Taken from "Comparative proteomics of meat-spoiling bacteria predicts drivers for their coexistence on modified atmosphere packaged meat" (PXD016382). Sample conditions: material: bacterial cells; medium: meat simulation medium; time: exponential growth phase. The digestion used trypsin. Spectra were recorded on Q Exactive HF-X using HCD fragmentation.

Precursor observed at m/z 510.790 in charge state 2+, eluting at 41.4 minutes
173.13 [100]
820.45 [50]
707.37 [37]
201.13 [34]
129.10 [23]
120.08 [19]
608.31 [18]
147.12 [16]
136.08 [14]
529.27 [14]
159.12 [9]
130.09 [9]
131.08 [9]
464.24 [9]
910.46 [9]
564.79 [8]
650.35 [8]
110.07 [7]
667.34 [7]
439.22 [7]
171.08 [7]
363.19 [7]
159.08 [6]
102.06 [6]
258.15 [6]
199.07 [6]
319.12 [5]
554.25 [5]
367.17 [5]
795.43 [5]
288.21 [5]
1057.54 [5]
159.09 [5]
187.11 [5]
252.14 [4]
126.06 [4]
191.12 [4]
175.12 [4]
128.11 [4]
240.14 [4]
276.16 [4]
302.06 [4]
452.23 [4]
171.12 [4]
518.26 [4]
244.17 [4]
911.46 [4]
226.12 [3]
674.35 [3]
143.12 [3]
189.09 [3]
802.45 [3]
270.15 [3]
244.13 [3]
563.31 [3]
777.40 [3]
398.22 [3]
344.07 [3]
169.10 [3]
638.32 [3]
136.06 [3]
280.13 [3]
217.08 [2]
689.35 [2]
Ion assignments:
147.12,y1 +K
276.16,y2 +E
363.19,y3 +S
464.24,y4 +T
563.31,y5 +V
650.35,y6 +S
707.37,y7 +G
820.45,y8 +L
201.13,b2 +SI
129.10,y1-H2O
130.09,y1-NH3
258.15,y2-H2O
689.35,y7-H2O
802.45,y8-H2O
173.13,a2
143.12,int(LG-CO)
159.12,int(SV-CO)
169.10,int(SV-H2O)
171.08,int(TS-H2O)
171.12,int(LG)
187.11,int(SV)
189.09,int(TS)
226.12,int(GSV-H2O)
244.13,int(GSV)
102.06,Imm-E
Peptide call: SILGSVTSEK
Posterior probability: 99%
Mods: none | Formula: C43H77N11O17 | Explained intensity: 61% | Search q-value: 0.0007 | Neutral mass: 1019.565 Da | Residues whose order the peaks leave open: S1-I2
Further peaks fit a co-eluting peptide: ESVSAFDKIDYEK (3+, m/z 510.92): y3 439.22, y4 554.25, y5 667.34, y6 795.43, y7 910.46, y8 1057.54